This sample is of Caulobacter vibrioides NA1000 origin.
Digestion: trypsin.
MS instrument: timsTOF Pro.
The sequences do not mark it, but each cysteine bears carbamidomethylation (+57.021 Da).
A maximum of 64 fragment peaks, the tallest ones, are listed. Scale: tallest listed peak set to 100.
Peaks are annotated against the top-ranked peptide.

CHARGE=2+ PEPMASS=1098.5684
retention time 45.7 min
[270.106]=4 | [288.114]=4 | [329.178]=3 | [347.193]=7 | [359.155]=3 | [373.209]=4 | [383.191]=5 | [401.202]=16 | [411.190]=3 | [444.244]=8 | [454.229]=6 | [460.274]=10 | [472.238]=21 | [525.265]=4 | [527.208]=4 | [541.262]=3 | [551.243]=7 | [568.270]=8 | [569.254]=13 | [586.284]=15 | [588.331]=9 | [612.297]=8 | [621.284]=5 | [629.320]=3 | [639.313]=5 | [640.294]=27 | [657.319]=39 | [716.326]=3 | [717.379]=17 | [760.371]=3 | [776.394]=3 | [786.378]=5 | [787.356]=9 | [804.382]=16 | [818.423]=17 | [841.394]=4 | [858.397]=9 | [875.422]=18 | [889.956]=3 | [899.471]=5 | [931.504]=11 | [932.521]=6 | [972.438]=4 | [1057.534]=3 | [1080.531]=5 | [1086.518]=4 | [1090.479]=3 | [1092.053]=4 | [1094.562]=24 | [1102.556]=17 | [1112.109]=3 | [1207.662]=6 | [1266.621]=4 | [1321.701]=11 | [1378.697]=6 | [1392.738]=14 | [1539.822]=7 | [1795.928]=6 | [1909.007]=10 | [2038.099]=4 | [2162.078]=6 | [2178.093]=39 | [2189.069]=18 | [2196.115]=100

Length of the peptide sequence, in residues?
Number of residues: 20.

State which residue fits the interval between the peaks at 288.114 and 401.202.
Peak-to-peak difference 113.088; matches leucine or isoleucine (L/I), residue mass 113.084.

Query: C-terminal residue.
Lysine, written K.

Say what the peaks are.
- y3, 347.193
- y4, 460.274
- y5, 588.331
- y6, 717.379
- y7, 818.423
- y8, 931.504
- y9, 1094.562
- y10, 1207.662
- y11, 1321.701
- y12, 1392.738
- y13, 1539.822
- y16, 1795.928
- y17, 1909.007
- b3, 288.114
- b4, 401.202
- b5, 472.238
- b6, 586.284
- b7, 657.319
- b8, 804.382
- b9, 875.422
- b11, 1102.556
- b13, 1378.697
- y3-H2O, 329.178
- y16-NH3++, 889.956
- b3-H2O, 270.106
- b4-H2O, 383.191
- b5-H2O, 454.229
- b6-H2O, 568.270
- b6-NH3, 569.254
- b7-H2O, 639.313
- b7-NH3, 640.294
- b8-H2O, 786.378
- b8-NH3, 787.356
- b9-NH3, 858.397
- b10-NH3, 972.438
- a4, 373.209
- a5, 444.244
- a7, 629.320
- a8, 776.394
- precursor, 2196.115
- TEQ internal, 359.155

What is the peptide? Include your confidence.
ASELANAFANLYLTEQLEAK 0.99

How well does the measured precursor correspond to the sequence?
That is an error of +5.1 ppm, since the calculated m/z is 1098.5628.

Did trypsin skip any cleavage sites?
No missed sites.

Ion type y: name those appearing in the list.
y3, y4, y5, y6, y7, y8, y9, y10, y11, y12, y13, y16 and y17.